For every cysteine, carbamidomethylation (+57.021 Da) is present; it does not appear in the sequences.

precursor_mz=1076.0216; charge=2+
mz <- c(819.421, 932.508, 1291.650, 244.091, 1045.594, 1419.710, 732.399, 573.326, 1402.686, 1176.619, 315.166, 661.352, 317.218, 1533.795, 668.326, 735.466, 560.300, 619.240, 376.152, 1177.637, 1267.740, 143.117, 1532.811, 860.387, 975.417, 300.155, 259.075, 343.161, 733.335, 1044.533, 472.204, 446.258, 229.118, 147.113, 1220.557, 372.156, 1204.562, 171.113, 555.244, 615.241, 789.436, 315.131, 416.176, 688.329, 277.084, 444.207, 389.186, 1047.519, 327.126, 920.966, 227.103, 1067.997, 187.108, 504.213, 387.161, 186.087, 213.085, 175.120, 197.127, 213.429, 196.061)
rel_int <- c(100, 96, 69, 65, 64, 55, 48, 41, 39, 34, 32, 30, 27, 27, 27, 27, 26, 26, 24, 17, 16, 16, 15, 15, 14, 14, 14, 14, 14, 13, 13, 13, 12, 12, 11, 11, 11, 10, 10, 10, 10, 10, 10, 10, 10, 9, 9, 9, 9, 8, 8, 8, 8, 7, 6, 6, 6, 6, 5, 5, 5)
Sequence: AGDVEM(ox)LQDMILSATNEAVK, probability 0.99
PTMs: oxidation on M6 | Molecular formula: C89H151N23O34S2 | Calculated monoisotopic mass: 2150.0235 Da | Precursor mass error: +2.4 ppm | Matched intensity: 76% | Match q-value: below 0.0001 | From protein: Nucleoid-associated protein B9G79_01025 (B9G79_01025, A0A1Z3N446) | Species: Bdellovibrio bacteriovorus | Observed mass: 2150.029 Da | Stretches of unproven order: A1-D3, A18-V19
Marked peaks: AV-CO internal = 143.117, y1 = 147.113, AV internal = 171.113, VE internal = 229.118, b3 = 244.091, EM(ox)-H2O internal = 259.075, EM(ox) internal = 277.084, EAV internal = 300.155, NEA internal = 315.131, a4 = 315.166, y3 = 317.218, b4 = 343.161, VEM(ox) internal = 376.152, M(ox)LQ internal = 389.186, ATNE internal = 416.176, a5 = 444.207, y4 = 446.258, b5 = 472.204, M(ox)LQD internal = 504.213, b6-CH4SO = 555.244, y5 = 560.300, b6 = 619.240, y6 = 661.352, b7-CH4SO = 668.326, y7 = 732.399, y8 = 819.421, b8 = 860.387, y9 = 932.508, b9 = 975.417, y10 = 1045.594, y11 = 1176.619, y12 = 1291.650, y13-NH3 = 1402.686, y13 = 1419.710, y14 = 1532.811

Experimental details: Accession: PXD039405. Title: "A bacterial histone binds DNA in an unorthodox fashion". Recorded for this sample: organism: Bdellovibrio bacteriovorus; material: cells; extract: whole cell extract; method: Q Exactive, HCD, 120 min gradient. Protease for the digest: trypsin. The fragments were produced by HCD.